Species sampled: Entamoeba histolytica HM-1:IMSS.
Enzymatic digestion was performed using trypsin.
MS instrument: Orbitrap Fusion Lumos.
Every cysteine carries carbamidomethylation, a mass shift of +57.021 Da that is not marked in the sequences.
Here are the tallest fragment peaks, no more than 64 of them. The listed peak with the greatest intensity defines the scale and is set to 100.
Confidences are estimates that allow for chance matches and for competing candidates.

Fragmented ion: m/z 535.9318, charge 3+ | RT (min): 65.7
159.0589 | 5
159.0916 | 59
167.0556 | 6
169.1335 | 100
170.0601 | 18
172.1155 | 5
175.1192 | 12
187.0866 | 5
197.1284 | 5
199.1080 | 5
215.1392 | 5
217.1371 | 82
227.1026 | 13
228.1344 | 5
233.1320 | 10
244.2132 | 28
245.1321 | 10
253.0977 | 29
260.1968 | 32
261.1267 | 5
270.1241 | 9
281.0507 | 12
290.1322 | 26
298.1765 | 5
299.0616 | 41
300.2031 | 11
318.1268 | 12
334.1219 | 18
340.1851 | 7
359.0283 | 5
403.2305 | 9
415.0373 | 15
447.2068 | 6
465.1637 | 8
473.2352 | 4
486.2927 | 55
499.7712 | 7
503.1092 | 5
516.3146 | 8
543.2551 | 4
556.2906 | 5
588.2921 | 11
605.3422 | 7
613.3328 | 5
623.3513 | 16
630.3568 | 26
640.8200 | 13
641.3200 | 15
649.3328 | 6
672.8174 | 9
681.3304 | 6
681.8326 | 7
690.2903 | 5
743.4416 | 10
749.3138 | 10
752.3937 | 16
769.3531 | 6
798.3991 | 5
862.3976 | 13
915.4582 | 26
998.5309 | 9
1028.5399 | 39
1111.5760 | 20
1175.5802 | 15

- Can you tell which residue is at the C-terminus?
  K, that is, lysine.

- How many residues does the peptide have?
  The peptide is 12 residues long.

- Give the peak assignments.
  260.1968 y(2), 486.2927 y(4), 623.3513 y(5), 752.3937 y(6), 915.4582 y(7), 1028.5399 y(8), 1175.5802 y(9), 588.2921 y(9)++, 681.3304 y(10)++, 245.1321 b(2), 605.3422 y(5)-H2O, 1111.5760 y(9)-CH4SO, 556.2906 y(9)-CH4SO++, 649.3328 y(10)-CH4SO++, 672.8174 y(10)-NH3++, 217.1371 a(2), 340.1851 PEL internal, 447.2068 WM(ox)L internal, 465.1637 MWM(ox) internal, 543.2551 LYEH internal, 159.0916 W immonium, 681.8326 y(10)++ iso1

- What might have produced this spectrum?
  IMWM(ox)LYEHPELK [0.98]

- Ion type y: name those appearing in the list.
  y2, y4, y5, y6, y7, y8, y9 and y10.

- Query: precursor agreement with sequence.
  The theoretical value, m/z 535.9316, yields a relative error of +0.3 ppm.